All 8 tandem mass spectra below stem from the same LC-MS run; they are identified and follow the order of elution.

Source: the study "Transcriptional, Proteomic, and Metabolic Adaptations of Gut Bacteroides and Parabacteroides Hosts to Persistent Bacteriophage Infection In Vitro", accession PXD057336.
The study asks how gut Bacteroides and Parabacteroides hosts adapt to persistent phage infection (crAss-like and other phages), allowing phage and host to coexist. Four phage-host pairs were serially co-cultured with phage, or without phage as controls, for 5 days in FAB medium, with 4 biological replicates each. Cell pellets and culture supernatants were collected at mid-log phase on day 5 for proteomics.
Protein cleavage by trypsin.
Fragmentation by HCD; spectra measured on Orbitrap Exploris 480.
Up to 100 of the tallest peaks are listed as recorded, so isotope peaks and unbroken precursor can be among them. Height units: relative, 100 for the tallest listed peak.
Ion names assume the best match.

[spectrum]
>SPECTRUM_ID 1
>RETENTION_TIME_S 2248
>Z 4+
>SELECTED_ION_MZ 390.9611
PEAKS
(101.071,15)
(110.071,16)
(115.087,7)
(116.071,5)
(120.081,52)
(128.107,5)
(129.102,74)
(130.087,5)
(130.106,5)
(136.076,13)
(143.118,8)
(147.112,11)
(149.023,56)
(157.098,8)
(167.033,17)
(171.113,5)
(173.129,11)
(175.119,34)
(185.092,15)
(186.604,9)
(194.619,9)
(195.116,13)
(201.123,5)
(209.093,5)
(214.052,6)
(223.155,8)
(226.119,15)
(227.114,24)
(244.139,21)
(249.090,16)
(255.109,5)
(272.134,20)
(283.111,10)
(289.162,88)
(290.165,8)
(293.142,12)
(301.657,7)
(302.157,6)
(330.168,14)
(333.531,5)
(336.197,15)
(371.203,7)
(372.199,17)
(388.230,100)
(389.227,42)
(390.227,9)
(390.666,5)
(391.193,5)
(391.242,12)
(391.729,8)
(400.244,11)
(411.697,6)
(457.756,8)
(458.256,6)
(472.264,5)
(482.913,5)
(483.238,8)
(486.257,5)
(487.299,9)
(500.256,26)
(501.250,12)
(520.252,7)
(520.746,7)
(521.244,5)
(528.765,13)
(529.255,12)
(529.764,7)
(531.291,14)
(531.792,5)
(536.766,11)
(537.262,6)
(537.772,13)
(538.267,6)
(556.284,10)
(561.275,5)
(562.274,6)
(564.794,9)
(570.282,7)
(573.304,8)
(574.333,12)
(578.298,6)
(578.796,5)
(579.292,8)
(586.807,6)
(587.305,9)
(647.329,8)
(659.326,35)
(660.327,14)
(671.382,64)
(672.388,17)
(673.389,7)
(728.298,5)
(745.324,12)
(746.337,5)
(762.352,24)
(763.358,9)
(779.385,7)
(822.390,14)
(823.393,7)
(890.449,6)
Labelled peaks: 175.12 y1, 289.16 y2, 388.23 y3, 194.62 y3++, 487.30 y4, 574.33 y5, 671.38 y6, 336.20 y6++, 400.24 y7++, 457.76 y8++, 531.29 y9++, 244.14 b2, 372.20 b3, 186.60 b3++, 500.26 b4, 647.33 b5, 762.35 b6, 890.45 b7, 537.77 b9++, 587.31 b10++, 272.13 y2-NH3, 371.20 y3-NH3, 586.81 y10-NH3++, 227.11 b2-NH3, 483.24 b4-NH3, 745.32 b6-NH3, 528.77 b9-H2O++, 529.26 b9-NH3++, 578.30 b10-H2O++, 472.26 a4, 157.10 int PS-CO, 185.09 int PS, 101.07 imm. Q, 120.08 imm. F, 290.17 y2 13C, 458.26 y8++ 13C, 531.79 y9++ 13C, 578.80 b10-H2O++ 13C, 672.39 y6 13C, 673.39 y6 13C2, 763.36 b6 13C
First choice: SRQQFDKPSVVNR (secure, 99%)
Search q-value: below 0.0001 | From protein: Small ribosomal subunit protein bS21 (rpsU, A0A3E4L322) | Protein positions: 34-46 | Neutral mass: 1559.815 Da

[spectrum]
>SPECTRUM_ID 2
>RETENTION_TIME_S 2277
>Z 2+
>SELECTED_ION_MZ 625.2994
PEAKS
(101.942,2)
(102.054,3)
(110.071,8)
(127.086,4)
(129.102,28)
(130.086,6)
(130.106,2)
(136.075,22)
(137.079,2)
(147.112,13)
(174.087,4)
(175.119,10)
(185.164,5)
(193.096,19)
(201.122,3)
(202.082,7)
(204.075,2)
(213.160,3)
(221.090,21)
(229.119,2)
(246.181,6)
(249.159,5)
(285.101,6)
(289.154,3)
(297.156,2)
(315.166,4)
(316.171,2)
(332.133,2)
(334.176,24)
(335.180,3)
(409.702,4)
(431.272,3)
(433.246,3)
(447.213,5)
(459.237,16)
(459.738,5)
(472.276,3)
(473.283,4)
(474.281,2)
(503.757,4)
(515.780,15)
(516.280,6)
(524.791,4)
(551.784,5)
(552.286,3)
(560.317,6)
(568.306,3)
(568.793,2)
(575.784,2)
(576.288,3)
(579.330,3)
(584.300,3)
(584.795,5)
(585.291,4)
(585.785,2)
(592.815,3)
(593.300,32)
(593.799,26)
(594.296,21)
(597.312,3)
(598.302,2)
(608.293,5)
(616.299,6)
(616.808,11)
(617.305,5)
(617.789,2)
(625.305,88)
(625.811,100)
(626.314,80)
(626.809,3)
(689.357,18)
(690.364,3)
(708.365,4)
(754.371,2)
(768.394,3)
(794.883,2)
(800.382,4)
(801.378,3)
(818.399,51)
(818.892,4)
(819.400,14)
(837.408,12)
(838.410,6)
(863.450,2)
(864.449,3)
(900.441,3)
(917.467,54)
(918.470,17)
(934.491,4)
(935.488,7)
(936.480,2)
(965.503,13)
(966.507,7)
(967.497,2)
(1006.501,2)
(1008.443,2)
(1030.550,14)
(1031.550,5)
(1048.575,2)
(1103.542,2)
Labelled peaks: 175.12 y1, 708.37 y6, 837.41 y7, 965.50 y8, 551.78 y9++, 285.10 b2, 593.30 parent-CH4SO++, 616.30 parent-H2O++, 625.31 parent++, 102.05 imm. E, 110.07 imm. H, 552.29 y9++ 13C, 593.80 parent-CH4SO++ 13C, 594.30 parent-CH4SO++ 13C2, 625.81 parent++ 13C, 626.31 parent++ 13C2, 838.41 y7 13C, 966.51 y8 13C
First choice: M[Oxidation]HKEEGLSFR (probable, 90%)
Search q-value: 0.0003 | Neutral mass: 1248.584 Da

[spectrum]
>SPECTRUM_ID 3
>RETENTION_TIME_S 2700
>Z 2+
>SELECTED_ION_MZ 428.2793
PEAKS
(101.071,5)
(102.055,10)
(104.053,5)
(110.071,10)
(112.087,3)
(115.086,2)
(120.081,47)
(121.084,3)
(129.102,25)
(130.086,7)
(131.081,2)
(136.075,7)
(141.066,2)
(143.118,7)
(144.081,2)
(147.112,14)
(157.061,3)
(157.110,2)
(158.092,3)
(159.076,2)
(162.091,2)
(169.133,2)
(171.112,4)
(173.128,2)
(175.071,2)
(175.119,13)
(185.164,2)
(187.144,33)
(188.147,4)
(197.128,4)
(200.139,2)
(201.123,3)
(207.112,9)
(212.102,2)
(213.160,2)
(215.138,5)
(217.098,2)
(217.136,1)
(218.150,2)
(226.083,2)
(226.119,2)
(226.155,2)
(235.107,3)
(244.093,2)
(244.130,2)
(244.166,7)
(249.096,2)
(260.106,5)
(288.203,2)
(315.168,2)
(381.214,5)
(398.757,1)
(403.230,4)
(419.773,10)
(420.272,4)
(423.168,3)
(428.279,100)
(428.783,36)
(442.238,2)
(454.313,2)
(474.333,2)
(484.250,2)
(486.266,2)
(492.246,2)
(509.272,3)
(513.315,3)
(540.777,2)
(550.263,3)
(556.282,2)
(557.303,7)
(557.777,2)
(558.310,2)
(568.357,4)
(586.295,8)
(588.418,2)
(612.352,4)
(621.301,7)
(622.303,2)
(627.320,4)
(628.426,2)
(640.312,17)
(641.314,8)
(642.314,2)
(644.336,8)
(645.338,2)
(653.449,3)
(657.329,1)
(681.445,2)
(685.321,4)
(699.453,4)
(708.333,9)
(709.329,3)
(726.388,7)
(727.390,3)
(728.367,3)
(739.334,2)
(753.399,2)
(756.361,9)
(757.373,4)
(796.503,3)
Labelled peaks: 175.12 y1, 288.20 y2, 699.45 y6, 454.31 b4, 568.36 b5, 681.45 b6, 157.11 y1-H2O, 158.09 y1-NH3, 653.45 a6, 419.77 parent-NH3++, 428.28 parent++, 112.09 imm. R-NH3, 420.27 parent-NH3++ 13C, 428.78 parent++ 13C
First choice: RAILNLR (probable, 85%)
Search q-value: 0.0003 | Neutral mass: 854.544 Da
Probably mixed in: TLMQYAK (2+, m/z 427.72): 147.11 y1, 215.14 b2, 218.15 y2, 381.21 y3, 509.27 y4, 640.31 y5, 753.40 y6

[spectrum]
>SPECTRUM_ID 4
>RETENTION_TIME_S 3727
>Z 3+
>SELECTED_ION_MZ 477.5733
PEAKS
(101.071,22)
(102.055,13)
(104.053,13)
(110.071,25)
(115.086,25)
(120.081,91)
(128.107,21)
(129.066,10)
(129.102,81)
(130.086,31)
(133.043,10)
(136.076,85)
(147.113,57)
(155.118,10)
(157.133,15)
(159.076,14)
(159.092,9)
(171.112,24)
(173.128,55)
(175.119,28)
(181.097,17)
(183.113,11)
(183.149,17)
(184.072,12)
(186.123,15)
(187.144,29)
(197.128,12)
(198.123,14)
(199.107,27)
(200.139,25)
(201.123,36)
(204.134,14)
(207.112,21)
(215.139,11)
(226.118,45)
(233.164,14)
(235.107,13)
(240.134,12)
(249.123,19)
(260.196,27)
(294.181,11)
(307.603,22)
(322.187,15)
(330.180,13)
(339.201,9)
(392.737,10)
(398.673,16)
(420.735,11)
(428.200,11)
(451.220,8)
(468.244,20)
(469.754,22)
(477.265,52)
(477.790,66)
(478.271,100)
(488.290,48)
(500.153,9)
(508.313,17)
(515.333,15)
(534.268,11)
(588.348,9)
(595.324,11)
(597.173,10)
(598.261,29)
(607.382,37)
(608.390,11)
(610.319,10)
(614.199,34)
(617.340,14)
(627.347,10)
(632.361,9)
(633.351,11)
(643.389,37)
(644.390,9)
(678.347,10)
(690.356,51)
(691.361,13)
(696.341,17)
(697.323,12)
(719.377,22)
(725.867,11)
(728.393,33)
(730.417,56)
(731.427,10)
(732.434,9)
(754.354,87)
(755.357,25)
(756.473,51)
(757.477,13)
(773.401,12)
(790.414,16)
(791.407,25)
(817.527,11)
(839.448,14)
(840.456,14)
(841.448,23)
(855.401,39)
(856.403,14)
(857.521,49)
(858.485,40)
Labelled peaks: 147.11 y1, 260.20 y2, 204.13 y3++, 508.31 y4, 607.38 y5, 817.53 y7, 500.15 b4, 614.20 b5, 307.60 b5++, 129.10 y1-H2O, 130.09 y1-NH3, 597.17 b5-NH3, 133.04 a1, 110.07 imm. H, 120.08 imm. F, 608.39 y5 13C
First choice: C[Carbamidomethyl]SDHNPIVTFIK (secure, 99%)
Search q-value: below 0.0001 | Neutral mass: 1429.698 Da
Probably mixed in: PTIQQLVR (2+, m/z 477.79): 175.12 y1, 199.11 b2, 515.33 y4, 643.39 y5, 756.47 y6, 857.52 y7

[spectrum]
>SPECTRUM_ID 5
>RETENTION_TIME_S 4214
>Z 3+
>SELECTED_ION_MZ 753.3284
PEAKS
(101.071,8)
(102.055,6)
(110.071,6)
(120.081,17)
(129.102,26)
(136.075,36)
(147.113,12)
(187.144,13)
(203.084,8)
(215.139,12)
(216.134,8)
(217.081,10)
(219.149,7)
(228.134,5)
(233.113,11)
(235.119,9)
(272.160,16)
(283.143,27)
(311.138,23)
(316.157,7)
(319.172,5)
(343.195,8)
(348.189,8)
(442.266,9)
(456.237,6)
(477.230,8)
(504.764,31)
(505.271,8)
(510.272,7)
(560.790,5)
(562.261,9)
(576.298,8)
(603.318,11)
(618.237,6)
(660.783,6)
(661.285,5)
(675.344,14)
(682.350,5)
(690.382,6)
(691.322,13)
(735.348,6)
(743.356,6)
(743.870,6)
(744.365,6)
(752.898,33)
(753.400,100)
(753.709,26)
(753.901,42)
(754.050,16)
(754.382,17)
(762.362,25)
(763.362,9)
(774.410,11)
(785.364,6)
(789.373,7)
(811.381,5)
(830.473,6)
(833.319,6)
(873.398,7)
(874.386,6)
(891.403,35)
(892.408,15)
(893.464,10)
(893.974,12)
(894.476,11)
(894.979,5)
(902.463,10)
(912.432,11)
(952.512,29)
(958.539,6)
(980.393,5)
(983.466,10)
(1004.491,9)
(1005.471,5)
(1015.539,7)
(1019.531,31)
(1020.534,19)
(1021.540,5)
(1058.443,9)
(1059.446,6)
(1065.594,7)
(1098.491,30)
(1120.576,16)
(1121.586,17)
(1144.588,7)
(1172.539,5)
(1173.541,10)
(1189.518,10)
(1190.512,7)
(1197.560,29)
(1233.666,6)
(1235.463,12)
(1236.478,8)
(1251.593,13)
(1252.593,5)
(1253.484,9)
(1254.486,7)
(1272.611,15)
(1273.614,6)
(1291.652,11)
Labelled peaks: 147.11 y1, 348.19 y3, 477.23 y4, 576.30 y5, 691.32 y6, 762.36 y7, 891.40 y8, 1004.49 y9, 833.32 b7, 980.39 b8, 1253.48 b11, 129.10 y1-H2O, 216.13 y2-H2O, 873.40 y8-H2O, 874.39 y8-NH3, 1235.46 b11-H2O, 618.24 b11-H2O++, 272.16 int GTI, 101.07 imm. Q, 102.06 imm. E, 110.07 imm. H, 120.08 imm. F, 136.08 imm. Y, 763.36 y7 13C, 892.41 y8 13C, 1254.49 b11 13C
First choice: YDTMHGQFDGTIEADVENSK isolated at M+1 (probable, 90%)
Neutral mass: 2256.963 Da (M+1 peak)

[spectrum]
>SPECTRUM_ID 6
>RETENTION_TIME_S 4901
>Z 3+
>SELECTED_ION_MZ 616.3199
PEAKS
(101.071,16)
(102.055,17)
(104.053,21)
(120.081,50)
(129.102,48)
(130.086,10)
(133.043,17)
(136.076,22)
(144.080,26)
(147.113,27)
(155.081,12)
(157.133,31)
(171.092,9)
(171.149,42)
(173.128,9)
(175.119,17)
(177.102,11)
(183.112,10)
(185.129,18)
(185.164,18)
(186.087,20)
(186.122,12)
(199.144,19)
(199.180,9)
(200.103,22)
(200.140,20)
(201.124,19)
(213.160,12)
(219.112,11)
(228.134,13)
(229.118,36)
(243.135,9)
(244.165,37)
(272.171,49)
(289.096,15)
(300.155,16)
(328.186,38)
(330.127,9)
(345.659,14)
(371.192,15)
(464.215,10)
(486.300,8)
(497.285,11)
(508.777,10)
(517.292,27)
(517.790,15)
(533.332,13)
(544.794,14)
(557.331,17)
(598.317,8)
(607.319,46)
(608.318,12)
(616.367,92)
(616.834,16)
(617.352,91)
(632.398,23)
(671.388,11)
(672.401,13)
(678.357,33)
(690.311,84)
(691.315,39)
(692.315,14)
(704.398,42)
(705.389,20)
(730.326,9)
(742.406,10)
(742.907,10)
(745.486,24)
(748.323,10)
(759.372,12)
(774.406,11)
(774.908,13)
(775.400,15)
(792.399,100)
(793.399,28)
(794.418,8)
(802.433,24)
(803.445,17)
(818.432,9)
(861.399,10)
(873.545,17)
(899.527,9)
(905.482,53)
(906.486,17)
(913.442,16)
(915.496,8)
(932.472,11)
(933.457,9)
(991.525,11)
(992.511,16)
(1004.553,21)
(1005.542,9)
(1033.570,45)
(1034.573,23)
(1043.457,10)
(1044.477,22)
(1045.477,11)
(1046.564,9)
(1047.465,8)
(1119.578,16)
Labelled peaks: 147.11 y1, 244.17 y2, 557.33 y5, 704.40 y6, 991.53 y9, 544.79 y10++, 794.42 y14++, 759.37 b6, 913.44 b8, 1044.48 b9, 129.10 y1-H2O, 130.09 y1-NH3, 101.07 imm. Q, 102.06 imm. E, 104.05 imm. M, 120.08 imm. F, 1045.48 b9 13C
First choice: MKQELEPGMVFALEPK (secure, 99%)
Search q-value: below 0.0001 | Neutral mass: 1845.938 Da
Probably mixed in: LDVLNAGEFVR (2+, m/z 616.83): 175.12 y1, 229.12 b2, 328.19 b3, 607.32 y5, 678.36 y6, 792.40 y7, 905.48 y8, 1004.55 y9, 1119.58 y10

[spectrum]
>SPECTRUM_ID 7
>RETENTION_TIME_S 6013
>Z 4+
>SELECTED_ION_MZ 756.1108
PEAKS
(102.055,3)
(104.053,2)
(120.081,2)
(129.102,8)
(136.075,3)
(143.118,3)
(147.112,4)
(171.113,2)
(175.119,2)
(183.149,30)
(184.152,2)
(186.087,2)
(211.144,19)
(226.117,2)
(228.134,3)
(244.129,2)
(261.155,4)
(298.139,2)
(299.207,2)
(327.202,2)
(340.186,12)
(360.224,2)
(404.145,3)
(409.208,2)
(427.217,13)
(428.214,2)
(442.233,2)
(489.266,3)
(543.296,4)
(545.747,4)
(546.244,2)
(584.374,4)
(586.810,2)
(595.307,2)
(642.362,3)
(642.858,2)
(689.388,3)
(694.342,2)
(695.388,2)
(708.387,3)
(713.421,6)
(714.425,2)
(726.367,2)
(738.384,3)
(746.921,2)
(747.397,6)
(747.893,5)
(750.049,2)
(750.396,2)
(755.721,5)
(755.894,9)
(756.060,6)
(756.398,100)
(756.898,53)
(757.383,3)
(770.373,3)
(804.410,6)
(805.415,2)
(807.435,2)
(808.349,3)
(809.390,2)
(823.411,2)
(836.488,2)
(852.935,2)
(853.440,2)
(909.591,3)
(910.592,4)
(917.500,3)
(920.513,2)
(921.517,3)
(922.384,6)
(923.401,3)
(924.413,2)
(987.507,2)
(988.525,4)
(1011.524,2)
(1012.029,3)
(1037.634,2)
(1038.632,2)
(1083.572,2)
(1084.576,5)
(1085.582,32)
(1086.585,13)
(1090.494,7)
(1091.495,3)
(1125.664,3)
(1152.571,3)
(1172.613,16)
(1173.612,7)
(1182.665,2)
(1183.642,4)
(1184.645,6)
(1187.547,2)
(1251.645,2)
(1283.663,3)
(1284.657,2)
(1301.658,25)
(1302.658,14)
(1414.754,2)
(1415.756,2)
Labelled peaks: 175.12 y1, 808.35 y7, 922.38 y8, 545.75 y10++, 171.11 b2, 442.23 b5, 1090.49 b11, 143.12 a2, 102.06 imm. E, 104.05 imm. M, 120.08 imm. F, 546.24 y10++ 13C, 1091.50 b11 13C
First choice: VADGVISTSEMIGQTLGSANPANGDDAFQR (probable, 90%)
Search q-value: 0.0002 | Neutral mass: 3020.414 Da

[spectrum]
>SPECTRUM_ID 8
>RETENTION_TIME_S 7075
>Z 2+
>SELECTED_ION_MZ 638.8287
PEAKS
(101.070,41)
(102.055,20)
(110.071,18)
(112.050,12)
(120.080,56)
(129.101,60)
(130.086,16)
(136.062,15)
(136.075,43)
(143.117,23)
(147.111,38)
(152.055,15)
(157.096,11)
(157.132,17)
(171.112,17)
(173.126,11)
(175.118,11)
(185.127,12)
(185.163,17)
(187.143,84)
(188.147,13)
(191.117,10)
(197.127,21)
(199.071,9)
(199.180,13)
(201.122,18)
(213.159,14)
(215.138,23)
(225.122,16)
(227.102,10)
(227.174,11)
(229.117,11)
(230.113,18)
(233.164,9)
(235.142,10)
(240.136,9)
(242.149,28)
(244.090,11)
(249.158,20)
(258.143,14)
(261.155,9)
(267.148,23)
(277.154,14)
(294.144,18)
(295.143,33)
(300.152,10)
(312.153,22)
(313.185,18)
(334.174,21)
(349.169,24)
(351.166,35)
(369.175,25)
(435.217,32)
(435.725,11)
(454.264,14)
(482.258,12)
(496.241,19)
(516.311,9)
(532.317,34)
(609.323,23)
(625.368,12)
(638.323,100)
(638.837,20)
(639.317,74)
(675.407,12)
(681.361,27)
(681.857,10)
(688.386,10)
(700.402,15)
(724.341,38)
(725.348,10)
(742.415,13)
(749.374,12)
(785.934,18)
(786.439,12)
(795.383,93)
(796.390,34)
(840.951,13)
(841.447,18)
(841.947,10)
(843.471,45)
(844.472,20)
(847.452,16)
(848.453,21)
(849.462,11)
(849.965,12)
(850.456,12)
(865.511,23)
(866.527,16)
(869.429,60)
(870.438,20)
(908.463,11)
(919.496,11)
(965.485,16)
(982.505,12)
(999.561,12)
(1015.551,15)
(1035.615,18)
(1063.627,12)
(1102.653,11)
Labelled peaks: 147.11 y1, 349.17 y3, 496.24 y4, 609.32 y5, 724.34 y6, 795.38 y7, 908.46 y8, 965.49 y9, 225.12 b2, 312.15 b3, 369.18 b4, 482.26 b5, 129.10 y1-H2O, 130.09 y1-NH3, 294.14 b3-H2O, 351.17 b4-H2O, 197.13 a2, 454.26 a5, 242.15 int GLA, 258.14 int ISG, 300.15 int LAD, 101.07 imm. Q, 120.08 imm. F, 725.35 y6 13C, 796.39 y7 13C
First choice: [Gln->pyro-Glu]-QISGLADLFSDK (probable, 90%)
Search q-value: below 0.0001 | From protein: Chromosome partitioning protein ParB (DW712_21020, A0A139L3P4) | Protein positions: 151-162 | Neutral mass: 1275.643 Da